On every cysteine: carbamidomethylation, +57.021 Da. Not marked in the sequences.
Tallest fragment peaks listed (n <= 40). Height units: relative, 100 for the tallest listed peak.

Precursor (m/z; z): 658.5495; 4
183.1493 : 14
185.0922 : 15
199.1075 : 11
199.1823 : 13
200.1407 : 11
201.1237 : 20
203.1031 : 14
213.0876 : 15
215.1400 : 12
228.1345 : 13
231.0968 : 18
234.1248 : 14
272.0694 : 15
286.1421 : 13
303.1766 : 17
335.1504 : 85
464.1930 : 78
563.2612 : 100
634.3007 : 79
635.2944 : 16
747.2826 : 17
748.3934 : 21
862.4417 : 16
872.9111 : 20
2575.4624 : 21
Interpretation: TETGQELECLQDHLDDLAVECR
Probability correct: 60%
Could also be: other [40%]
Precursor neutral mass: 2630.169 Da
Annotation:
183.1493 : 14 "none"
185.0922 : 15 "none"
199.1075 : 11 "none"
199.1823 : 13 "none"
200.1407 : 11 "none"
201.1237 : 20 "none"
203.1031 : 14 "a2"
213.0876 : 15 "b2-H2O"
215.1400 : 12 "none"
228.1345 : 13 "none"
231.0968 : 18 "b2"
234.1248 : 14 "none"
272.0694 : 15 "none"
286.1421 : 13 "none"
303.1766 : 17 "none"
335.1504 : 85 "y2"
464.1930 : 78 "y3"
563.2612 : 100 "y4"
634.3007 : 79 "y5"
635.2944 : 16 "none"
747.2826 : 17 "none"
748.3934 : 21 "none"
862.4417 : 16 "none"
872.9111 : 20 "none"
2575.4624 : 21 "none"

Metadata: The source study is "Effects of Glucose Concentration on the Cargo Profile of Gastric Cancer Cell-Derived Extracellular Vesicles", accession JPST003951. Source organism: Mus musculus. Sample details: strain: GAN-KP gastric cancer cells; material: extracellular vesicles from conditioned medium. The peptides result from digestion with trypsin. The mass spectrometer used for acquisition was Q Exactive.